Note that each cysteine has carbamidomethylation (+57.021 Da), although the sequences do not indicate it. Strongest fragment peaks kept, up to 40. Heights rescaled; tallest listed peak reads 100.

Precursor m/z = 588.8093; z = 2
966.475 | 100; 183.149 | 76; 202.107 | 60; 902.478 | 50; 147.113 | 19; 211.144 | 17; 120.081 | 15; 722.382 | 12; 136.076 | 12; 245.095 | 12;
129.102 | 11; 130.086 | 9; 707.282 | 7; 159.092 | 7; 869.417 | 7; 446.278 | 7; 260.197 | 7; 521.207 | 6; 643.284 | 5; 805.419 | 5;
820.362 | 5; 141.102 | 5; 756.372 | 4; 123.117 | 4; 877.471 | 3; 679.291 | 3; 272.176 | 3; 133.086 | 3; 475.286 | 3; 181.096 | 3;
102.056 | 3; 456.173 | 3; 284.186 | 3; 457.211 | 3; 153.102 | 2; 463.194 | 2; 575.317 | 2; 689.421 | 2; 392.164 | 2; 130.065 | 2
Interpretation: PLPM(+15.99)FEWLK
Conf.: high
Chemical formula: C58H85N11O13S
Mass error: -0.7 ppm
Matched intensity: 75%
Backbone bonds with an ion: 7 of 8
From protein: Titin isoform X1 (ttn.1, A0AC58GHJ4)
Location: 21243-21251
Taxon: Danio rerio
Observed mass: 1175.604 Da
Order not fixed by the main ion series: P1-L2
Matched peaks: 102.056 = Imm-E | 120.081 = Imm-F | 129.102 = y1-H2O | 130.086 = y1-NH3 | 147.113 = y1 | 159.092 = Imm-W | 183.149 = a2 | 211.144 = b2 | 245.095 = internal-PM(+15.99) | 260.197 = y2 | 392.164 = internal-PM(+15.99)F | 446.278 = y3 | 463.194 = internal-FEW | 521.207 = internal-PM(+15.99)FE | 575.317 = y4 | 707.282 = internal-PM(+15.99)FEW | 722.382 = y5 | 805.419 = y6-CH4SO | 869.417 = y6 | 902.478 = y7-CH4SO | 966.475 = y7

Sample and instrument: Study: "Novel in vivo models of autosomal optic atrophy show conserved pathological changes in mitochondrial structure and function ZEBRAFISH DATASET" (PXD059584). The sample originates from Danio rerio. The protein sample was treated with trypsin for digestion. Instrument for these spectra: Q Exactive. Charge deconvolution was applied to those fragments whose charge was readable.